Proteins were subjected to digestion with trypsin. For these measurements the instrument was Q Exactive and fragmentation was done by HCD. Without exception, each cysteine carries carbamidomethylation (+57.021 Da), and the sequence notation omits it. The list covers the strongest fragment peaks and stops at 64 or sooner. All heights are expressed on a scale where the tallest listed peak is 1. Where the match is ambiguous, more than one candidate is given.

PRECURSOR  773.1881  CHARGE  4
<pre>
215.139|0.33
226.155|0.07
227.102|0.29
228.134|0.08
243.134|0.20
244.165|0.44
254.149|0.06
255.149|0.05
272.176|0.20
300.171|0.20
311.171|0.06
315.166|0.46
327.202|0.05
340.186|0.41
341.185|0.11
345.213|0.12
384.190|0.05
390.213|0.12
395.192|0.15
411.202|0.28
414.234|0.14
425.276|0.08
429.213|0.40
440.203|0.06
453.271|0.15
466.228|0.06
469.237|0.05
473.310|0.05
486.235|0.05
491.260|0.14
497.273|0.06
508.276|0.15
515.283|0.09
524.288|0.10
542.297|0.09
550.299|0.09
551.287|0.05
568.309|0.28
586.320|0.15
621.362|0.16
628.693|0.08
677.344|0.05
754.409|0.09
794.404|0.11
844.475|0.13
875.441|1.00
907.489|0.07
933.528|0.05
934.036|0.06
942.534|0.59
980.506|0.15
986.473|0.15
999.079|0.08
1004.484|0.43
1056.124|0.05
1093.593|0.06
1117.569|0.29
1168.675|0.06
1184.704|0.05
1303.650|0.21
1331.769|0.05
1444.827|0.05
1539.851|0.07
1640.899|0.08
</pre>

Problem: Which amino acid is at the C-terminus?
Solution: Lysine, i.e. K.

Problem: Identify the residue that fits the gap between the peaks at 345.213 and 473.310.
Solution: The gap is 128.097, which matches lysine (K), residue mass 128.095.

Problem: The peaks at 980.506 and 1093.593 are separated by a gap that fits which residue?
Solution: Here the gap is 113.087, a match for leucine or isoleucine (L/I) with its residue mass of 113.084.

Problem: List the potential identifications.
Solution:
* SVQVTAPAPELLPVGADLFAILREEKTPK (prob. 99%)

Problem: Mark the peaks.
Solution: [(226.155, "y2-18"), (228.134, "internal VGA"), (244.165, "y2"), (254.149, "internal PVG"), (315.166, "b3"), (327.202, "y3-18"), (340.186, "internal PEL"), (341.185, "internal TAPA"), (345.213, "y3"), (395.192, "internal PAPE"), (414.234, "b4"), (453.271, "internal PELL"), (473.310, "y4"), (497.273, "b5-18"), (508.276, "internal PAPEL"), (515.283, "b5"), (568.309, "b6-18"), (586.320, "b6"), (621.362, "internal PAPELL"), (628.693, "y17^3+"), (754.409, "b8"), (844.475, "y15^2+"), (933.528, "y17-18^2+"), (934.036, "y17-18^2+ isotope"), (942.534, "y17^2+"), (980.506, "b10"), (999.079, "y18^2+"), (1093.593, "b11"), (1168.675, "y21^2+"), (1184.704, "y10"), (1331.769, "y11")]
Probably mixed in: EIWLEPTWTWGK/2 at m/z 773.39, with b2 243.134, y3 390.213, b3 429.213, y4 491.260, b4 542.297, y5 677.344, y7 875.441, y8 1004.484, y9 1117.569, y10 1303.650